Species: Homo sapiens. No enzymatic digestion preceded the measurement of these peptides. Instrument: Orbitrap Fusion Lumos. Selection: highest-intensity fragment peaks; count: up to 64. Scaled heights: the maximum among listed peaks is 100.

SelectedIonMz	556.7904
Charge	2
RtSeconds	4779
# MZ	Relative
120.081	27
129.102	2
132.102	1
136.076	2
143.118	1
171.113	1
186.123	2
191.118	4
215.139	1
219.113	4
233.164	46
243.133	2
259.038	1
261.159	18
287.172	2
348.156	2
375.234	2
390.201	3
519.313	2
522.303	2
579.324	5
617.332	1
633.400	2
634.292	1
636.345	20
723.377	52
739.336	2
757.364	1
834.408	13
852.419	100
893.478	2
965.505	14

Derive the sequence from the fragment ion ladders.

Precursor at m/z 556.7904 and 2+, hence neutral mass 1111.566 Da.

y ladder from the C-terminus, baseline water + proton = 19.018:
y1 132.102: +113.084 = L/I
y3 375.234: +243.132 = tentatively D + K, or R + S, order unknown
y4 522.303: +147.069 = F
y5 579.324: +57.021 = G
y6 636.345: +57.021 = G
y7 723.377: +87.032 = S
y8 852.419: +129.042 = E
y9 965.505: +113.086 = L/I
From the end of the y ladder to the whole peptide (MH+): 147.07 = F

Reading from the N-terminal end, the b series starts at a proton (1.007):
b2 261.159: +260.152 = tentatively F + L/I, order unknown
b3 390.201: +129.042 = E

Reading, N- to C-terminus: FLESGGF[243.132]L (unresolved stretches are given as masses). Any L could be I.

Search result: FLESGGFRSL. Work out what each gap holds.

RS weighs 243.133, for the gap of 243.132.
Total: 1111.566 Da calculated, 1111.566 Da from the precursor.

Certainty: 0.99
Ion assignments:
  852.419 y8
  723.377 y7
  233.164 a2
  120.081 F immonium
  636.345 y6
  261.159 b2
  965.505 y9
  834.408 y8-H2O
  579.324 y5
  390.201 b3
  243.133 int(LE)
  375.234 y3
  522.303 y4
  215.139 int(LE-CO)
  132.102 y1